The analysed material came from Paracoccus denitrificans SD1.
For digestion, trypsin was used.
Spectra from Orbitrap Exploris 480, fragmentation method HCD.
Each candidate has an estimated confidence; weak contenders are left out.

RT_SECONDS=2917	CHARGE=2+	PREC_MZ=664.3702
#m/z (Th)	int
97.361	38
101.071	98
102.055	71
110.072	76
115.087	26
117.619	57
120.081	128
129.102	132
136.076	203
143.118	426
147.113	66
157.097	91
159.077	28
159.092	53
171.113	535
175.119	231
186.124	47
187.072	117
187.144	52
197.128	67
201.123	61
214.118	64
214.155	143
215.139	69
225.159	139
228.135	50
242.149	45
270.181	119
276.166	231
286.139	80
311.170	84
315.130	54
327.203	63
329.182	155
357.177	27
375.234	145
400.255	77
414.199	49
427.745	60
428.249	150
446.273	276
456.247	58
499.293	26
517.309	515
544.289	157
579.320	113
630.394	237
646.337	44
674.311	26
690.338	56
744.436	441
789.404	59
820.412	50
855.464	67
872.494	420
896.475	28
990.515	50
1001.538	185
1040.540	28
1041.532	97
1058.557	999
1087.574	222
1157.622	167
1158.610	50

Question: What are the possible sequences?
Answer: GLVGEQNLAAVTR 99%

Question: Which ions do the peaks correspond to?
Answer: 175.119 is y(1)+, 276.166 is y(2)+, 375.234 is y(3)+, 446.273 is y(4)+, 517.309 is y(5)+, 630.394 is y(6)+, 744.436 is y(7)+, 872.494 is y(8)+, 1001.538 is y(9)+, 1058.557 is y(10)+, 1157.622 is y(11)+, 579.320 is y(11)++, 171.113 is b(2)+, 270.181 is b(3)+, 327.203 is b(4)+, 456.247 is b(5)+, 855.464 is y(8)-NH3+, 427.745 is y(8)-H2O++, 1040.540 is y(10)-H2O+, 1041.532 is y(10)-NH3+, 143.118 is a(2)+, 428.249 is a(5)+, 129.102 is internal VG-CO, 157.097 is internal VG, 159.077 is internal GE-CO, 187.072 is internal GE, 201.123 is internal VT, 228.135 is internal NL, 242.149 is internal AAV, 286.139 is internal VGE, 315.130 is internal GEQ, 414.199 is internal VGEQ, 101.071 is imm. Q, 102.055 is imm. E

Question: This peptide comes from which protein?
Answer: Divalent metal cation transporter (Pden_0319, A1AYT9), residues 217 to 229.

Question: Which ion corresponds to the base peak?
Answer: The signal at m/z 1058.557 corresponds to y(10)+, namely the last 10 residues (GEQNLAAVTR), charge 1+.

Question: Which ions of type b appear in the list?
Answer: b2, b3, b4 and b5.

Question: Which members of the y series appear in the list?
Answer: y1, y2, y3, y4, y5, y6, y7, y8, y9, y10 and y11.